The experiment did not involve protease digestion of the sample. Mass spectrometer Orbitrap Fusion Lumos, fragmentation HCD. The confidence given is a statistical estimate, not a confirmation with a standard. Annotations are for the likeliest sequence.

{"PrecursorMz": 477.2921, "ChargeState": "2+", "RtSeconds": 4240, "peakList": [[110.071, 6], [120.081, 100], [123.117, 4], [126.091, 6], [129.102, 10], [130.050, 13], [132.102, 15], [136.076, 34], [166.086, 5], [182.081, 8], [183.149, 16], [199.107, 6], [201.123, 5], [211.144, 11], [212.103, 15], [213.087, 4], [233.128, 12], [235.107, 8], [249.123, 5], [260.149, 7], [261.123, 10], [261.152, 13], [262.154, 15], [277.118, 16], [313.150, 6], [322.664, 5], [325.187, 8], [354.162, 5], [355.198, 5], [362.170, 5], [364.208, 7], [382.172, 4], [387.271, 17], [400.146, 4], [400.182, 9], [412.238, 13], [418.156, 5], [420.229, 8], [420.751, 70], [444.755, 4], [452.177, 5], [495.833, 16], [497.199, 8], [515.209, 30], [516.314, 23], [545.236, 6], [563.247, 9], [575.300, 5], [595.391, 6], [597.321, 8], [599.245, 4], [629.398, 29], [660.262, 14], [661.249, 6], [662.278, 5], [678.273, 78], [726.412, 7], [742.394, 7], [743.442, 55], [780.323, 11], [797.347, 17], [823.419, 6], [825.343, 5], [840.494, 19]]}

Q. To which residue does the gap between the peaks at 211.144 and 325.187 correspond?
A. Measured gap 114.043 versus residue mass 114.043: a match to asparagine (N).

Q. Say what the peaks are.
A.
132.102: y1 +L
387.271: y3 +VR
516.314: y4 +E
629.398: y5 +I
743.442: y6 +N
840.494: y7 +P
420.751: y7^2
211.144: b2 +LP
325.187: b3 +N
726.412: y6-NH3
412.238: y7-NH3^2
183.149: a2

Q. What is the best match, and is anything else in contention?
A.
1) LPNIEVRL - 99%

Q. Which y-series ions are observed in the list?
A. y1, y3, y4, y5, y6 and y7.

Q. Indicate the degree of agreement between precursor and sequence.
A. The calculated m/z equals 477.2926; accordingly, the error equals -1.0 ppm.

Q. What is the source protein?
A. DNA (cytosine-5)-methyltransferase 1 (DNMT1, P26358), residues 1439 to 1446.

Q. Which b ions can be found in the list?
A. b2 and b3.